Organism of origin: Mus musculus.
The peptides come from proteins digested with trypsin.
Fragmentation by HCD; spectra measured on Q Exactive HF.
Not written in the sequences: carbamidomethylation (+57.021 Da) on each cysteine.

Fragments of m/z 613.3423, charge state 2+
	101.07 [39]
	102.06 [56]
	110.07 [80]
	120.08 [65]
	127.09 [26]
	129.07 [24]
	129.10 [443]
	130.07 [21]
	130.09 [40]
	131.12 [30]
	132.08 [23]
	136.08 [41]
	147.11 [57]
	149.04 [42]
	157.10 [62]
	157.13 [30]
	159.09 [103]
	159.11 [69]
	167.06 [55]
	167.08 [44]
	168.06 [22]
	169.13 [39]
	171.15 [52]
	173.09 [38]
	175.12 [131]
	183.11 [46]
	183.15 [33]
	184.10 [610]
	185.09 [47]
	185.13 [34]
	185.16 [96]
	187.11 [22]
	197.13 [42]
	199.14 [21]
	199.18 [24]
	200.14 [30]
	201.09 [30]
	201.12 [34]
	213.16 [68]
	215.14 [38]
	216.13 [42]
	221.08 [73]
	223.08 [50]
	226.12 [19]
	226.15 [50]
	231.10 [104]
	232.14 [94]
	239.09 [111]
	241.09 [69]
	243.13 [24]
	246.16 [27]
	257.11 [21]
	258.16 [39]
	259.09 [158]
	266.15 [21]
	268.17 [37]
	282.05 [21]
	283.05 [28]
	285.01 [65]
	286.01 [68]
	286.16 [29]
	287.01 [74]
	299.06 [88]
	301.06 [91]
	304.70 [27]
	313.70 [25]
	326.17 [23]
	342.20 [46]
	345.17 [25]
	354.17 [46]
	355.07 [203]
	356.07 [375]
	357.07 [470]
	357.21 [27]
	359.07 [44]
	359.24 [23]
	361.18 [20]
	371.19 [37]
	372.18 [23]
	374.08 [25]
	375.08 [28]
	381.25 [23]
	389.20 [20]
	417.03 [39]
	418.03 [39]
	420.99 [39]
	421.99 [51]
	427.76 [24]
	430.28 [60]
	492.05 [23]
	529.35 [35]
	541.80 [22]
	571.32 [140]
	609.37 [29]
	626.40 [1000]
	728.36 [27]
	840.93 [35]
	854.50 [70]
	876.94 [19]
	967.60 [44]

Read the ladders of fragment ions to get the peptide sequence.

Precursor m/z = 613.3423, charge = 2+, neutral mass = 1224.670 Da.

y fragments, read from the C-terminus, starting with one water and one proton (19.018):
y1 175.12: +156.10 = R
y2 246.16: +71.04 = A
y3 359.24: +113.08 = L/I
y4 430.28: +71.04 = A
y5 529.35: +99.07 = V
y6 626.40: +97.05 = P
y 854.50: +228.10 = a gap, perhaps D + L/I, or E + V, or M + P, or N + N
y 967.60: +113.10 = L/I
Delta mass, final y ion to intact peptide (MH+): 258.08 = perhaps E + E

b ions in order from the N-terminus, measured from a proton (1.007):
b2 259.09: +258.08 = perhaps E + E
b3 372.18: +113.09 = L/I

That gives [gap 258.08]L[gap 228.10]PVALAR; these steps do not settle the rest. L is written for L/I.

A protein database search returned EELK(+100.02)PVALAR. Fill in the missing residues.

258.08 Da is EE, whose residues add up to 258.085.
228.10 Da is K(+100.02), whose residues add up to 228.111.
The whole peptide comes to 1224.671 Da, against 1224.670 measured.

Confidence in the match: 99%
Peaks accounted for: 102.06 a1; 175.12 y1; 231.10 a2; 246.16 y2; 259.09 b2; 268.17 int. PVA; 313.70 y6^2; 354.17 b3-H2O; 359.24 y3; 372.18 b3; 381.25 int. PVAL; 427.76 y7^2; 430.28 y4; 529.35 y5; 609.37 y6-NH3; 626.40 y6; 854.50 y7; 967.60 y8